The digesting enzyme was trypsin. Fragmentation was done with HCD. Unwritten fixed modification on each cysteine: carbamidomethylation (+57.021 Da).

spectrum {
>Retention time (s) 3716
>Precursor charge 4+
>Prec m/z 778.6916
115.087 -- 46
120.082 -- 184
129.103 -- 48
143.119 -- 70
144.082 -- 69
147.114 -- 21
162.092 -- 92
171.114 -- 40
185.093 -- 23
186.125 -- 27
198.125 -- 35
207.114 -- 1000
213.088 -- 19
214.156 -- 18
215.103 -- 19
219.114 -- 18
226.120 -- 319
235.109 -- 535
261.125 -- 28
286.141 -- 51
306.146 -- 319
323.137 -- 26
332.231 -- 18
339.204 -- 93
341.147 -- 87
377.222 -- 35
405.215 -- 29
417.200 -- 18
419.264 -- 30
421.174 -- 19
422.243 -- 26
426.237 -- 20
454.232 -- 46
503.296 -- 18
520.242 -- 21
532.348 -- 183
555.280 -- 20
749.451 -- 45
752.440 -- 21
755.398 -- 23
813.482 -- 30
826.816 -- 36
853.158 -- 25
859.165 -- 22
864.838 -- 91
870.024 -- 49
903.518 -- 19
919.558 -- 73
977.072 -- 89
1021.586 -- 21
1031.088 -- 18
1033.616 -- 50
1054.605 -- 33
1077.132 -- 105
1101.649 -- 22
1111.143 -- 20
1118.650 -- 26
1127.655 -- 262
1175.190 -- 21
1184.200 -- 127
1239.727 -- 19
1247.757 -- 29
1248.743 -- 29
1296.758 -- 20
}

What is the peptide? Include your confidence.
  SFAVDPQITSLDVLQHILIRAFDLSGKK (0.99)

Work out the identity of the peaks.
- imm. F, 120.082
- y1-H2O, 129.103
- int. AV-CO, 143.119
- y1, 147.114
- int. AV, 171.114
- int. DP-CO, 185.093
- int. GK, 186.125
- int. PQ-CO, 198.125
- a2, 207.114
- int. DP, 213.088
- int. VD, 215.103
- int. FA, 219.114
- int. PQ, 226.120
- b2, 235.109
- int. AVD, 286.141
- b3, 306.146
- y3, 332.231
- int. PQI, 339.204
- int. DPQ, 341.147
- a4, 377.222
- b4, 405.215
- int. TSLD, 417.200
- y4, 419.264
- int. DPQI, 454.232
- b5, 520.242
- y5, 532.348
- y13++, 749.451
- y14++, 813.482
- y23+++, 864.838
- y15++, 870.024
- y16++, 919.558
- y17++, 977.072
- y9, 1021.586
- y18++, 1033.616
- y19++, 1077.132
- y20-H2O++, 1118.650
- y20++, 1127.655
- y21-H2O++, 1175.190
- y21++, 1184.200
- y11, 1247.757
- y23++, 1296.758

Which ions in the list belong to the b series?
b2, b3, b4 and b5.